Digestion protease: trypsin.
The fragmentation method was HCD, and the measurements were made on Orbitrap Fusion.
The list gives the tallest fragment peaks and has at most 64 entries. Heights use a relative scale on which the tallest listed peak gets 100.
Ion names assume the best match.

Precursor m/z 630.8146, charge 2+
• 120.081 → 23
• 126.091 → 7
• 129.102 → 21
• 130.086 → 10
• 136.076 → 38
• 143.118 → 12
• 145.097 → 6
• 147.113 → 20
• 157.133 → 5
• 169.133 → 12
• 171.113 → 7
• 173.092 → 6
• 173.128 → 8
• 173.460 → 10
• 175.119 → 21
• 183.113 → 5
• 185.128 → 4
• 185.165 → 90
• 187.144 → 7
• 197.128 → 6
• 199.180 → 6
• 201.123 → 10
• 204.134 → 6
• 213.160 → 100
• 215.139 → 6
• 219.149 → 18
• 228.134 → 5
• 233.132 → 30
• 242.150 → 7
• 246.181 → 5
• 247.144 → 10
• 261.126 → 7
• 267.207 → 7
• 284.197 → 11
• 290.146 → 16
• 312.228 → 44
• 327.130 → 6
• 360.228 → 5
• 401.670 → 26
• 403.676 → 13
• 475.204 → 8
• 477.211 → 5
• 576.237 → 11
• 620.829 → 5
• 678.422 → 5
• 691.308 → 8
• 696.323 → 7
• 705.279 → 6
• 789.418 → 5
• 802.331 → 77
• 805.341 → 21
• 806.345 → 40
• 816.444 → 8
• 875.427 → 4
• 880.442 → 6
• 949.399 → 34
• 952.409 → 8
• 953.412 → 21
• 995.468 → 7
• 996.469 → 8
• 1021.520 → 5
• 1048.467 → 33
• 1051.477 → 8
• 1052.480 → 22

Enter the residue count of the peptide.
Residues: 11.

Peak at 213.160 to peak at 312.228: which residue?
A difference of 99.068 is observed; it matches valine (V), residue mass 99.068.

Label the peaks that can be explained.
b(2) 213.160; a(2) 185.165; y(7) 802.331; b(3) 312.228; y(8) 949.399; y(9) 1048.467; y(7)^2+ 401.670; immonium F 120.081; y(1) 175.119; internal-VF-28 219.149; y(2) 290.146; y(5) 576.237; internal-VF 247.144; y(8)^2+ 475.204; y(6) 705.279; internal-IVF 360.228

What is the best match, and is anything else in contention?
VIVFPEGNDDR (confidence 99%)

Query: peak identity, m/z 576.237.
mz=576.237; ion=y(5); description=the last 5 residues (GNDDR), charge 1+

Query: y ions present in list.
y1, y2, y5, y6, y7, y8 and y9.